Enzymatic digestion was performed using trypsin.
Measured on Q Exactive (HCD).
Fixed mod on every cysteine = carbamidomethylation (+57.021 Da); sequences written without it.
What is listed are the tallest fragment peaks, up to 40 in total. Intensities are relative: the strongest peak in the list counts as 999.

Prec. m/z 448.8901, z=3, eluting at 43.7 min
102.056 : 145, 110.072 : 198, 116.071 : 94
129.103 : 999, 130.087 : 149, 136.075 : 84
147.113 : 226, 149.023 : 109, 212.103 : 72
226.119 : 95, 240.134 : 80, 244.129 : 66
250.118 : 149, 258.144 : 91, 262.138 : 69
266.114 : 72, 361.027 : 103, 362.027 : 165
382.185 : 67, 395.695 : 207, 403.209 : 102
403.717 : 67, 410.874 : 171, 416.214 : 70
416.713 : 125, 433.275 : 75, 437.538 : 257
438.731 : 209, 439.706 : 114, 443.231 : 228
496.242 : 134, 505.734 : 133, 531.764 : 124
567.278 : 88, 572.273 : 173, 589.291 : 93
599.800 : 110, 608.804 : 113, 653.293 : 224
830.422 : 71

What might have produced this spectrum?
NPAADAGSNNASKK (prob. 0.99)

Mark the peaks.
129.103 is y1-H2O | 130.087 is y1-NH3 | 147.113 is y1 | 212.103 is b2 | 240.134 is internal PAA | 266.114 is b3-NH3 | 403.209 is y8(2+) | 410.874 is y13(3+) | 433.275 is y4 | 438.731 is y9(2+) | 496.242 is y10(2+) | 531.764 is y11(2+) | 567.278 is y12(2+)